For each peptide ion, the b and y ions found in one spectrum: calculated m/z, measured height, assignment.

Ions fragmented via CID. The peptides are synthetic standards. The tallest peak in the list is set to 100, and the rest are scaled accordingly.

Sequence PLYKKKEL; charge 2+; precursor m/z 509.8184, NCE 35
<peaks>
- 808.493 (100) [y6]
- 444.271 (94) [b7^2]
- 461.292 (41) [y7^2]
- 211.144 (28) [b2]
- 645.429 (24) [y5]
- 379.750 (23) [b6^2]
- 389.239 (23) [y3]
- 404.750 (22) [y6^2]
- 758.492 (18) [b6]
- 502.302 (17) [b4]
- 517.334 (17) [y4]
- 630.397 (17) [b5]
- 374.207 (14) [b3]
- 921.577 (12) [y7]
- 261.145 (4) [y2]
- 315.702 (1) [b5^2]
- 887.535 (1) [b7]
</peaks>

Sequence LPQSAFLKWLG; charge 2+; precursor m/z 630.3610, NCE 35
<peaks>
- 592.845 (100) [b10^2]
- 644.340 (64) [b6]
- 573.819 (61) [y10^2]
- 536.303 (45) [b9^2]
- 885.519 (44) [b8]
- 757.424 (40) [b7]
- 763.450 (39) [y6]
- 503.298 (34) [y4]
- 1071.599 (31) [b9]
- 616.382 (23) [y5]
- 921.519 (23) [y8]
- 497.272 (22) [b5]
- 375.203 (13) [y3]
- 1049.578 (13) [y9]
- 834.487 (11) [y7]
- 525.293 (9) [y9^2]
- 426.235 (6) [b4]
- 339.203 (5) [b3]
- 189.123 (4) [y2]
- 211.144 (4) [b2]
- 443.263 (2) [b8^2]
- 1146.631 (1) [y10]
</peaks>

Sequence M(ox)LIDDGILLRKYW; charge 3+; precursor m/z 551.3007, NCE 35
<peaks>
- 696.388 (100) [y11^2]
- 639.846 (64) [y10^2]
- 524.819 (30) [y8^2]
- 752.930 (26) [y12^2]
- 439.766 (14) [y6^2]
- 582.332 (14) [y9^2]
- 374.211 (12) [b3]
- 261.127 (10) [b2]
- 724.403 (6) [b12^2]
- 368.160 (4) [y2]
- 383.224 (2) [y5^2]
- 496.255 (2) [y3]
</peaks>